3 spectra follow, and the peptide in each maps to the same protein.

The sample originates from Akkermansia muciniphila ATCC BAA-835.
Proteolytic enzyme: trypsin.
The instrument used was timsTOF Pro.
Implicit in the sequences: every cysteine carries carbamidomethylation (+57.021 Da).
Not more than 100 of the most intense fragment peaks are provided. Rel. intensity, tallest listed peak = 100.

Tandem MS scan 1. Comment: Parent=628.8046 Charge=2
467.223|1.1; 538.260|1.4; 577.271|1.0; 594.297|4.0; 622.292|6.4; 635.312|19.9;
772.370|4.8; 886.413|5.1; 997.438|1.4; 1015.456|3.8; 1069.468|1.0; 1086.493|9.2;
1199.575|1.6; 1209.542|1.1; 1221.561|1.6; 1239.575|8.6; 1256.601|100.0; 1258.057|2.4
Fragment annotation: [(467.223, "y3"), (538.260, "y4"), (594.297, "a6"), (622.292, "b6"), (635.312, "y5"), (772.370, "y6"), (886.413, "y7"), (997.438, "y8-H2O"), (1015.456, "y8"), (1069.468, "y9-NH3"), (1086.493, "y9"), (1199.575, "y10"), (1256.601, "prec")]
Assignment: GLAENHPAYER
Est. probability: 0.99

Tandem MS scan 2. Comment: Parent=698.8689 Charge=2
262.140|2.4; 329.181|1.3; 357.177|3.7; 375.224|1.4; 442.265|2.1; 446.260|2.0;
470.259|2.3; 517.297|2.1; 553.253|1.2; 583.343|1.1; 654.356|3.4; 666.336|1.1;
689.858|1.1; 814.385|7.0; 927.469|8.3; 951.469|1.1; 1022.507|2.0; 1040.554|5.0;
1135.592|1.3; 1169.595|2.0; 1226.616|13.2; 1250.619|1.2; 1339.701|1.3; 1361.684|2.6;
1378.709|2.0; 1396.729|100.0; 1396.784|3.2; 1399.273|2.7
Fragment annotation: [(262.140, "y2"), (329.181, "a4"), (357.177, "b4"), (375.224, "y3"), (442.265, "a5"), (446.260, "y4"), (470.259, "b5"), (517.297, "y5"), (583.343, "b6"), (654.356, "y6"), (689.858, "prec-H2O++"), (814.385, "y7"), (927.469, "y8"), (951.469, "b9"), (1022.507, "b10"), (1040.554, "y9"), (1135.592, "b11"), (1169.595, "y10"), (1226.616, "y11"), (1250.619, "b12"), (1339.701, "y12"), (1396.729, "prec")]
Assignment: GIGEILCHAAIDK
Est. probability: 0.90

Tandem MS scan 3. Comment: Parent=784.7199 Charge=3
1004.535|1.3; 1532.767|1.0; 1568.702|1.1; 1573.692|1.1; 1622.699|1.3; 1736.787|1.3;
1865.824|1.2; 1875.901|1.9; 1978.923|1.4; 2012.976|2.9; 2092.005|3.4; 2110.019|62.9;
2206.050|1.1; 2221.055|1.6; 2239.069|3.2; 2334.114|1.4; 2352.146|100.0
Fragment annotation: [(1004.535, "y8"), (1532.767, "y12"), (1865.824, "b15"), (1875.901, "y15"), (1978.923, "b16"), (2012.976, "y16"), (2092.005, "b17"), (2110.019, "y17"), (2206.050, "b18"), (2221.055, "y18-H2O"), (2239.069, "y18"), (2352.146, "prec")]
Assignment: IEPHDLDYLDHPQEYIINK
Est. probability: 0.99

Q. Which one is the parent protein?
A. Transcriptional regulator, MarR family with acetyltransferase activity (Amuc_0834, B2UQD2).

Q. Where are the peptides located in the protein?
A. IEPHDLDYLDHPQEYIINK (192-210), GIGEILCHAAIDK (254-266), GLAENHPAYER (297-307).

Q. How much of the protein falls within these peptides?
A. In residues: 43 of 318, or 14%.